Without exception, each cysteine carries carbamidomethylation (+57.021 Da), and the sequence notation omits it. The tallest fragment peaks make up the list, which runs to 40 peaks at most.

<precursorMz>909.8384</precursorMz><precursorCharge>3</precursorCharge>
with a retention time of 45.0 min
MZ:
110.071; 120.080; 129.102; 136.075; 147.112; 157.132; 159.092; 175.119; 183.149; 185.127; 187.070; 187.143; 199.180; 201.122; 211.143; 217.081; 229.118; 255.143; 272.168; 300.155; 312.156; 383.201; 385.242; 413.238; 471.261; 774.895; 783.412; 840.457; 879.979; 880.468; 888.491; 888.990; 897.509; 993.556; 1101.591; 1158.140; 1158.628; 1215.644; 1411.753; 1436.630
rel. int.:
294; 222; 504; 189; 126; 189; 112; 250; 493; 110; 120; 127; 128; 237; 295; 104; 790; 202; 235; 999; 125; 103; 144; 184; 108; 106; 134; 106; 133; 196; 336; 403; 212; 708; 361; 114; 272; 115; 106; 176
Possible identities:
1) LDALLSEPIPIHGRGNFPTLSVQPR	near certain
Elemental formula: C123H199N35O35
Error: +2.4 ppm
Order not shown by the fragments: L1-D2, S6-E7, P8-I9, P10-I11, H12-R14, N16-F17, P18-Q23
Identified fragments: 110.071: immonium H | 120.080: immonium F | 157.132: int AL-CO | 175.119: y1+ | 183.149: int PI-CO | 185.127: int AL | 187.070: int DA | 201.122: a2+ | 211.143: int PI | 217.081: int SE | 229.118: b2+ | 255.143: y2-NH3+ | 272.168: y2+ | 300.155: b3+ | 383.201: y3-NH3+ | 385.242: a4+ | 413.238: b4+ | 774.895: y14-NH3++ | 783.412: y14++ | 879.979: y16-NH3++ | 888.491: y16++ | 888.990: y16++ iso1 | 897.509: y8+ | 993.556: y18++ | 1101.591: y20++ | 1158.140: y21++ | 1158.628: y10+ | 1215.644: y11+ | 1411.753: y13-NH3+

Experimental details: Sample details: run type: standard. Fragmented using HCD. Origin: chemical peptide synthesis.